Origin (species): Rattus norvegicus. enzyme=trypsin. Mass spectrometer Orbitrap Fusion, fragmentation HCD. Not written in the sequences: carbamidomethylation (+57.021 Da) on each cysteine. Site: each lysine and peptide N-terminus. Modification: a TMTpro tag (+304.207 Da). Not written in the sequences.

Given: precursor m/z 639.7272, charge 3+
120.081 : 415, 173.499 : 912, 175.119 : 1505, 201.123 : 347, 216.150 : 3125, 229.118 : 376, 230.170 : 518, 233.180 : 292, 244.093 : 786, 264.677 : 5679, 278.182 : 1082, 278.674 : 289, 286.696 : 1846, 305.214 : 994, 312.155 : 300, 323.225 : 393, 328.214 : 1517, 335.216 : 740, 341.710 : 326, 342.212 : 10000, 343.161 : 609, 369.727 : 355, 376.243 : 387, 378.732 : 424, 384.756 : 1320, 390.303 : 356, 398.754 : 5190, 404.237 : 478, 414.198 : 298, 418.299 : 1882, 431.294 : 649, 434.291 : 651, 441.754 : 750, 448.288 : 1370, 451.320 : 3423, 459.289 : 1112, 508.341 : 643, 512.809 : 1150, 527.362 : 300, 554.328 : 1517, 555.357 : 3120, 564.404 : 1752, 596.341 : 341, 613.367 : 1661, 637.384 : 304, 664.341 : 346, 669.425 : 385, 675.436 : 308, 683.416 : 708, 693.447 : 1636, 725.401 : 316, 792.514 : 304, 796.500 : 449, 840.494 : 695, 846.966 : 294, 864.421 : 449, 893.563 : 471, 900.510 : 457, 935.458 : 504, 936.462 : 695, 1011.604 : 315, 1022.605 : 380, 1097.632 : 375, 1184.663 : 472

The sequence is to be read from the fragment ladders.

Precursor m/z 639.7272 at 3+ works out to 1916.160 Da neutral mass.

y ladder as read from the C-terminus, with water plus a proton (19.018) as the base:
y1 451.320: +432.302 = K(+304.21)
y2 564.404: +113.084 = L/I
y3 693.447: +129.043 = E
y4 792.514: +99.067 = V
y5 893.563: +101.049 = T
y6 1022.605: +129.042 = E
From the final y ion to the whole peptide (MH+): 894.56 = a gap, left open

b series, N-terminal end first, starting from the mass of a proton (1.007):
b1 418.299: +417.292 = L/I with the terminal +304.21
b2 555.357: +137.058 = H
b3 683.416: +128.059 = Q
b4 796.500: +113.084 = L/I

Across the two ladders, b 796.500 to the complement of y 1022.605: 99.07 = V

Peptide match LHQLVETVELK; calc. mass 1916.159 Da. The ladders do not distinguish L from I.

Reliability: 0.99
Peaks accounted for: {"y1": 451.320, "y2": 564.404, "y3": 693.447, "y4": 792.514, "y5": 893.563, "y6": 1022.605, "b1": 418.299, "b2": 555.357, "b2++": 278.182, "b3": 683.416, "b3++": 342.212, "b4": 796.500, "b4++": 398.754, "b5++": 448.288, "b6++": 512.809, "y1-NH3": 434.291, "y3-H2O": 675.436, "b7-H2O++": 554.328, "a1": 390.303, "a2": 527.362, "int. TV": 201.123, "int. VE": 229.118, "intact tag": 305.214}